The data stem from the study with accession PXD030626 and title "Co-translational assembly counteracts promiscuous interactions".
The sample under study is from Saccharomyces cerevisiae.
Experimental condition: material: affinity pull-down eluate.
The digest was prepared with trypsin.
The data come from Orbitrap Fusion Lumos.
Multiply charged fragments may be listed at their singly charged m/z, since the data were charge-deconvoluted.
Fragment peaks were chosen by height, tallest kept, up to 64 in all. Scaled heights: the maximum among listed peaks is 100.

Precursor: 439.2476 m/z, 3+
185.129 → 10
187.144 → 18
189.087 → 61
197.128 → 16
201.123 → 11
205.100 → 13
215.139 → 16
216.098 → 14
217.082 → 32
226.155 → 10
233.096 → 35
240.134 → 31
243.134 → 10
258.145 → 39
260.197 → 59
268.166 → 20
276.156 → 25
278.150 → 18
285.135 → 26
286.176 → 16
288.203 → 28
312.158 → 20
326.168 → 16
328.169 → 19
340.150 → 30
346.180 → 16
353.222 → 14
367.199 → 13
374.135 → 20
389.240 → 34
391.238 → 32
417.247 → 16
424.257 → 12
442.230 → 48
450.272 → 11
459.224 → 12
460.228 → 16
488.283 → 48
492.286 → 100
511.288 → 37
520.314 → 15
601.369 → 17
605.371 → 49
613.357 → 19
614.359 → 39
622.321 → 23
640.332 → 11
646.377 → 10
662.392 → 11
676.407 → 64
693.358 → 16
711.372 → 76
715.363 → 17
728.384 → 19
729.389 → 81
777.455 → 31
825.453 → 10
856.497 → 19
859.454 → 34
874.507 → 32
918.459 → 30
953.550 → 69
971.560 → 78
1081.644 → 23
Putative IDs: {"SEKPPTALTMIK": "99%"}
Modifications: none
Precursor error: -0.6 ppm
Intensity explained: 62%
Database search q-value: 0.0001
Protein match: U3 small nucleolar RNA-associated protein 10 (UTP10, P42945)
Position in protein: 170-181
Order not shown by the fragments: S1-E2, I11-K12
Peaks accounted for:
- 260.20: y2 +IK
- 391.24: y3 +M
- 492.29: y4 +T
- 605.37: y5 +L
- 676.41: y6 +A
- 777.46: y7 +T
- 874.51: y8 +P
- 971.56: y9 +P
- 217.08: b2 +SE
- 442.23: b4 +KP
- 640.33: b6 +PT
- 711.37: b7 +A
- 856.50: y8-H2O
- 953.55: y9-H2O
- 1081.64: y10-H2O
- 622.32: b6-H2O
- 312.16: b6-NH3^2+
- 693.36: b7-H2O
- 189.09: a2
- 185.13: int(AL)
- 187.14: int(LT-CO)
- 197.13: int(LT-H2O)
- 205.10: int(TM-CO)
- 215.14: int(LT)
- 226.16: int(KP)
- 233.10: int(TM)
- 240.13: int(EK-H2O)
- 258.15: int(EK)
- 268.17: int(TAL-H2O)
- 286.18: int(TAL)
- 328.17: int(LTM-H2O)
- 346.18: int(LTM)
- 367.20: int(PPTA)
- 424.26: int(KPPT)